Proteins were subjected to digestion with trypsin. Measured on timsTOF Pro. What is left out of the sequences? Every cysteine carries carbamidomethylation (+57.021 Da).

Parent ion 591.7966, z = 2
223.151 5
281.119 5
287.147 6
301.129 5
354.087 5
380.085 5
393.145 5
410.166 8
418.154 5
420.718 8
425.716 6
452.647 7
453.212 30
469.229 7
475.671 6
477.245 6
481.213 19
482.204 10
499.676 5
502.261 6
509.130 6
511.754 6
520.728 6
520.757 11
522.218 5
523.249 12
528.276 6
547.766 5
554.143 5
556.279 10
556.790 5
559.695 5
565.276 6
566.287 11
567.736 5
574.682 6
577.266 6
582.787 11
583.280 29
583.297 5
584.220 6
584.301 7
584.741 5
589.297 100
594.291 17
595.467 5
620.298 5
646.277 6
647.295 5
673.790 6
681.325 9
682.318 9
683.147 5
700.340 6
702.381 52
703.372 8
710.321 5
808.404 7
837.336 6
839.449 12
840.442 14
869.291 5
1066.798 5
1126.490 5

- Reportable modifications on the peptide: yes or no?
  No modifications to list.

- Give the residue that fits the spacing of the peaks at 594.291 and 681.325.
  The gap equals 87.034 and corresponds to serine (S), which has a residue mass of 87.032.

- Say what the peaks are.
  477.245 y9++, 481.213 b5+, 502.261 y5+, 511.754 y10-H2O++, 520.757 y10++, 547.766 y11-NH3++, 556.279 y11++, 577.266 b6-NH3+, 582.787 parent-H2O++, 583.297 parent-NH3++, 589.297 y6+, 594.291 b6+, 681.325 b7+, 702.381 y7+, 839.449 y8+

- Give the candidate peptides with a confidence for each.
  AASNHISAGAQR [99%]

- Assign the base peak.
  The peak at m/z 589.297 is y6+: the last 6 residues (SAGAQR), charge 1+.